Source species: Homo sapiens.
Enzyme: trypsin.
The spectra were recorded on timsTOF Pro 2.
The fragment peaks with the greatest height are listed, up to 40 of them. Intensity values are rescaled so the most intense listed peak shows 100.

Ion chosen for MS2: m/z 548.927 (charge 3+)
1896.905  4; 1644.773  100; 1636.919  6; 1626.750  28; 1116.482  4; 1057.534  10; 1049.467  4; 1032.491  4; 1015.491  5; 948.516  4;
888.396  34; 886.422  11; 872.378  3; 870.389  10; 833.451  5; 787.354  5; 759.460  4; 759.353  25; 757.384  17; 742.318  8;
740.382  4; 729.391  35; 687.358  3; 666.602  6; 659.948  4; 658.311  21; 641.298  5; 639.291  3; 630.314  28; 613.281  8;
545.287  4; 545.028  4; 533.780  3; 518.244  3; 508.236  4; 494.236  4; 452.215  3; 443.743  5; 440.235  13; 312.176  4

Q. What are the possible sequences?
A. RKEDEVEEW(kyn)QHR, probability 0.90

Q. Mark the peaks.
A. y2 312.176, y3 440.235, y4 630.314, y5 759.353, y6 888.396, y7++ 494.236, b5 658.311, b6 757.384, b7 886.422, b8++ 508.236, y4-NH3 613.281, y5-NH3 742.318, y6-H2O 870.389, b5-NH3 641.298, a6 729.391, parent 1644.773

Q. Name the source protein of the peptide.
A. Ezrin (EZR, P15311), residues 437 to 448.